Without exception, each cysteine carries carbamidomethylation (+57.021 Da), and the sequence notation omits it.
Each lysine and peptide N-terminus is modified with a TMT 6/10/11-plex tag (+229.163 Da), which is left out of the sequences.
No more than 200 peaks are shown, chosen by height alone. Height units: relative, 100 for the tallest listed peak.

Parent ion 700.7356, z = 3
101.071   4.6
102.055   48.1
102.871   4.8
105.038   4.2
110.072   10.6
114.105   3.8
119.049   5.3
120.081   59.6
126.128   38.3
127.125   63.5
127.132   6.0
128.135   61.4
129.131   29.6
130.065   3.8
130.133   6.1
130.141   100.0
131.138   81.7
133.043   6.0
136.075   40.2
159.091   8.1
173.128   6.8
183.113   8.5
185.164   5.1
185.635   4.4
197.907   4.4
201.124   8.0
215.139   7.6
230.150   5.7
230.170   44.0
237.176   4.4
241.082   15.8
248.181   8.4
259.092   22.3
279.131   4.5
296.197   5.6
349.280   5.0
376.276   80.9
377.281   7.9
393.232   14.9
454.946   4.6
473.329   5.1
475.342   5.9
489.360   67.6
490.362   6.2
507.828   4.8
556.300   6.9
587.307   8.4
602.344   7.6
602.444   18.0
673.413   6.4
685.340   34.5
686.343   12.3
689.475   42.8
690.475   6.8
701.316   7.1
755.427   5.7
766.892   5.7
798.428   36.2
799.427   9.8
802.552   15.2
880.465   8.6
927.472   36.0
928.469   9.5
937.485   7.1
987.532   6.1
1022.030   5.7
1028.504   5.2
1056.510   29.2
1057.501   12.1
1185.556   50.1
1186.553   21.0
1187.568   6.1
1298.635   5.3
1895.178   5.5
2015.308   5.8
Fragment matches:
376.276: y1
489.360: y2
602.444: y3
689.475: y4
393.232: b1
556.300: b2
685.340: b3
798.428: b4
927.472: b5
1056.510: b6
1185.556: b7
1298.635: b8
173.128: internal-IS-CO
183.113: internal-IS-H2O
201.124: internal-IS
241.082: internal-EE-H2O
259.092: internal-EE
102.055: imm(E)
136.075: imm(Y)
230.170: intact tag
126.128: tag reporter
127.125: tag reporter
127.132: tag reporter
128.135: tag reporter
129.131: tag reporter
130.133: tag reporter
130.141: tag reporter
131.138: tag reporter
377.281: y1 M+1
490.362: y2 M+1
686.343: b3 M+1
690.475: y4 M+1
799.427: b4 M+1
928.469: b5 M+1
1186.553: b7 M+1
Suggested sequence: YYELEEEIISLIK
How sure: 99%
Competing matches: none
Theoretical neutral mass: 2099.1808 Da
Precursor error: +2.0 ppm
Matched intensity: 78%
Backbone bonds with an ion: 12 of 12
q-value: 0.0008
From protein: Apolipoprotein B (APOB, A0A8I3S4D1)
Taxon: Canis lupus
Precursor neutral mass: 2099.185 Da
Residues the ladder does not order: none

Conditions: The sample is from Canis lupus familiaris. Experimental condition: material: blood plasma. enzyme=trypsin. The spectra were recorded on Q Exactive Plus.